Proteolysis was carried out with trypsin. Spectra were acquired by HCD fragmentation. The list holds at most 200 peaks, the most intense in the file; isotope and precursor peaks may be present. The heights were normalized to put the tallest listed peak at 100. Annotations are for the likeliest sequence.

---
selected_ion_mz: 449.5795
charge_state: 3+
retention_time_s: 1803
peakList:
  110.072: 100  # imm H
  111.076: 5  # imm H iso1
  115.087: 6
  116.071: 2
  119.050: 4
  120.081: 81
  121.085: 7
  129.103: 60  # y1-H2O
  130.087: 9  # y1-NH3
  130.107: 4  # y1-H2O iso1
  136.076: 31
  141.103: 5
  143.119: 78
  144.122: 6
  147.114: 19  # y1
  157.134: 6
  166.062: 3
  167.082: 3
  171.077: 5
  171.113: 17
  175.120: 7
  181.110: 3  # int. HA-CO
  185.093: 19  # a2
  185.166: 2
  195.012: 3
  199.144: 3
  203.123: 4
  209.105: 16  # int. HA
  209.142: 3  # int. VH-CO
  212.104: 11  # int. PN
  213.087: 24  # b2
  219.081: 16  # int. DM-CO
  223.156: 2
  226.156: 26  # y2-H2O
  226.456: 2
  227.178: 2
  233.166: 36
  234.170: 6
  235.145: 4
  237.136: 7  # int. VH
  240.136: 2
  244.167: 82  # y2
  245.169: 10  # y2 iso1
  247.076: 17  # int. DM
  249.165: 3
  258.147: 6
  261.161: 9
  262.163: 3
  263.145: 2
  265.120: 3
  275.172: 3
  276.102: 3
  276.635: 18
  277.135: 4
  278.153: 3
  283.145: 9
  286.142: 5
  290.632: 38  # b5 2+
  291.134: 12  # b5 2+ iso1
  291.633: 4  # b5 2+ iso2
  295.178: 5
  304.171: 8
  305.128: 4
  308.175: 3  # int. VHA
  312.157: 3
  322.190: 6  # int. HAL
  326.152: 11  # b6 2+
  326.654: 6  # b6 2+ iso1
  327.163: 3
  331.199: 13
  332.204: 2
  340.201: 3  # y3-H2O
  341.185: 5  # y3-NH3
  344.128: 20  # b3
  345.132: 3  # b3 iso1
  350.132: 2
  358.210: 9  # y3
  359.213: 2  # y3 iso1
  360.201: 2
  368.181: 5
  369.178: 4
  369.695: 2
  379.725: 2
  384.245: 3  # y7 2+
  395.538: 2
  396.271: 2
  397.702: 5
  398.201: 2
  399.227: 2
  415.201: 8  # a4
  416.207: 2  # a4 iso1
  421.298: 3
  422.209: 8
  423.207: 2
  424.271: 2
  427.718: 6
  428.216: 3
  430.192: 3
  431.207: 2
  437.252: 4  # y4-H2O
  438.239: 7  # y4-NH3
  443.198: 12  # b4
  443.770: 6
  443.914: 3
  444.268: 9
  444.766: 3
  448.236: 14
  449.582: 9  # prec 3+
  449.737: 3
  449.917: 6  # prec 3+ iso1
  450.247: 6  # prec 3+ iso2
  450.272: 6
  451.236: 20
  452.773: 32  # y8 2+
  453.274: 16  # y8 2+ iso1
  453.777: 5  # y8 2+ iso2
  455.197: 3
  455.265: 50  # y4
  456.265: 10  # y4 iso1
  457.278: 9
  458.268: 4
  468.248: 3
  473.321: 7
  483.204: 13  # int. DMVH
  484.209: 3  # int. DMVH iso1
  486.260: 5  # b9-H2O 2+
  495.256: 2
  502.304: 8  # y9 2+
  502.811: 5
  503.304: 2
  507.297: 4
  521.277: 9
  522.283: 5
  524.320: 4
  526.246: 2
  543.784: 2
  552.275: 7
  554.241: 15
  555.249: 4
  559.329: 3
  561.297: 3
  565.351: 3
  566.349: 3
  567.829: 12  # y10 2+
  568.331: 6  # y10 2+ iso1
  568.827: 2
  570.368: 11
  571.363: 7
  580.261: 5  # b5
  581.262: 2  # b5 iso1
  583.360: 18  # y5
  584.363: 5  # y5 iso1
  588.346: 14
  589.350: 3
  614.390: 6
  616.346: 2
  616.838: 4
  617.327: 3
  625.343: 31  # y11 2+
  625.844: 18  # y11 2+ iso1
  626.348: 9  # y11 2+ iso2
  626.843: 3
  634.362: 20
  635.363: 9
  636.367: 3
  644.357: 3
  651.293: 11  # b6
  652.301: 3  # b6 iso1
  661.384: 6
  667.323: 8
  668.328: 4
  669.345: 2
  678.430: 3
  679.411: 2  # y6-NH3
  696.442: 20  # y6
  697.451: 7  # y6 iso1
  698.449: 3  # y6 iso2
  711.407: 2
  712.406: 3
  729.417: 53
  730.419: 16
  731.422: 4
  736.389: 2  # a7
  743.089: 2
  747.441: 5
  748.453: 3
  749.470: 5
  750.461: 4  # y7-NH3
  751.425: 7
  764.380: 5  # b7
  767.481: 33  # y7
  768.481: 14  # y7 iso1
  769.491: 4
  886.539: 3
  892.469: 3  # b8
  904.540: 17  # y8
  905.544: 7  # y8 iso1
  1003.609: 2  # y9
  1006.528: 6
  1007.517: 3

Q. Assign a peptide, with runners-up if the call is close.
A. PDMVHALKPNPK (prob. 0.99)

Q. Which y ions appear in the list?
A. y1, y2, y3, y4, y5, y6, y7, y8, y9, y10 and y11.

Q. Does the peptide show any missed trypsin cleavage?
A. Count: 0.

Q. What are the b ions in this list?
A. b2, b3, b4, b5, b6, b7 and b8.